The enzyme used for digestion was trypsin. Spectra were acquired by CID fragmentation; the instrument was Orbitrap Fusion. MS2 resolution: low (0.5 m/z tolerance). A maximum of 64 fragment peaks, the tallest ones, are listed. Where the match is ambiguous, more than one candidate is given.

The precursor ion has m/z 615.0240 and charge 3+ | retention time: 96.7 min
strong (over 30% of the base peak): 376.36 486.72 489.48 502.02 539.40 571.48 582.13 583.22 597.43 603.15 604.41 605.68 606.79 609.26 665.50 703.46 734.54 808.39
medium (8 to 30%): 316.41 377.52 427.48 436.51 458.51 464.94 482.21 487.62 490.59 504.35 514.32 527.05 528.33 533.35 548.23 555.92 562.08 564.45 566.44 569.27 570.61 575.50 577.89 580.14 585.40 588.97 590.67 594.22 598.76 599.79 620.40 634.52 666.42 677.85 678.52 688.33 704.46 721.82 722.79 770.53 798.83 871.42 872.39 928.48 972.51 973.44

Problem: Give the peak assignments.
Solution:
y1: 376.36
y2: 489.48
y3: 604.41
y4: 703.46
y6²⁺: 458.51
y7: 972.51
y7²⁺: 486.72
y8²⁺: 665.50
y11²⁺: 808.39
y11³⁺: 539.40
y12³⁺: 582.13
b5: 514.32
b6: 871.42
b6²⁺: 436.51
b7: 928.48
b7²⁺: 464.94
b10²⁺: 620.40
b11²⁺: 677.85
b12²⁺: 734.54
prec-H2O³⁺: 609.26
y1 isotope: 377.52
y2 isotope: 490.59
y4 isotope: 704.46
b6 isotope: 872.39
y7 isotope: 973.44

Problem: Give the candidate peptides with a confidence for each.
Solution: VEGDLK(tmt)GPDVDIK(tmt) (high, 99%)

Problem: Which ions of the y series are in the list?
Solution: y1, y2, y3, y4, y6, y7, y8, y11 and y12.

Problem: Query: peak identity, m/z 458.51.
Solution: The m/z 458.51 peak is y6²⁺, meaning the last 6 residues (PDVDIK), charge 2+.

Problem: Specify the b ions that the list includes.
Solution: b5, b6, b7, b10, b11 and b12.